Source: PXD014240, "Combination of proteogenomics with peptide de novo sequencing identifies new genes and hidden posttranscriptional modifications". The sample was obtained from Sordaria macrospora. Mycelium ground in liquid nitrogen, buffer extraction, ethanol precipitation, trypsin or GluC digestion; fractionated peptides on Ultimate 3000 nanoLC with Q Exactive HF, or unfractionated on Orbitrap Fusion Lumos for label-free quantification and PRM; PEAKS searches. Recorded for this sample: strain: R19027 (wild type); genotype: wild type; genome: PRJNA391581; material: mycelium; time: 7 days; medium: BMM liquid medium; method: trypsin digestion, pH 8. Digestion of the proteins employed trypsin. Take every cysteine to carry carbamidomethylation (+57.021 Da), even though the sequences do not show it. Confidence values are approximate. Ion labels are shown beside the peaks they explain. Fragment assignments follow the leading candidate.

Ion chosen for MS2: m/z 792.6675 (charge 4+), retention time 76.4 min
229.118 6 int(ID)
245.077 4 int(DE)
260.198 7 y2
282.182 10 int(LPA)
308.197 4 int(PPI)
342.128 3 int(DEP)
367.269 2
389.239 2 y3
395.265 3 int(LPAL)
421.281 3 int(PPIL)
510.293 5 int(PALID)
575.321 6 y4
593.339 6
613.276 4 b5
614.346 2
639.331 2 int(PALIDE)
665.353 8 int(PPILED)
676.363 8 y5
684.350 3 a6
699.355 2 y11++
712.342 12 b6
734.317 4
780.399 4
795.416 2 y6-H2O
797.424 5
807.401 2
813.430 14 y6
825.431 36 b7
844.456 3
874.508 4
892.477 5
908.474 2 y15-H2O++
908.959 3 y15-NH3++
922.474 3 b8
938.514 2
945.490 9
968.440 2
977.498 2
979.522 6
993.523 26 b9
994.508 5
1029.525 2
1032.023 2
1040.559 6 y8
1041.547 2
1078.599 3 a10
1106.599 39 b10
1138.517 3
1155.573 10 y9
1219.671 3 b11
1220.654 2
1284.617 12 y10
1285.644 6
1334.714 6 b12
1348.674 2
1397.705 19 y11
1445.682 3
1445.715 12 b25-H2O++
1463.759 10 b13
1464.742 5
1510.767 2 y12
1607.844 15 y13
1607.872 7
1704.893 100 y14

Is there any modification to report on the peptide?
No modifications to list.

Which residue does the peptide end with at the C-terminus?
The residue is lysine (K).

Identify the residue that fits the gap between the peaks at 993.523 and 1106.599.
Difference 113.076, in line with leucine or isoleucine (L/I) (residue mass 113.084).

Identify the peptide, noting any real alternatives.
TMKDHVLPALIDEPPILEDQVHTWEIK (confidence 99%)

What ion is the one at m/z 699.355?
That peak, m/z 699.355, is y11++: the last 11 residues (LEDQVHTWEIK), charge 2+.

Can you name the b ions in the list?
b5, b6, b7, b8, b9, b10, b11, b12 and b13.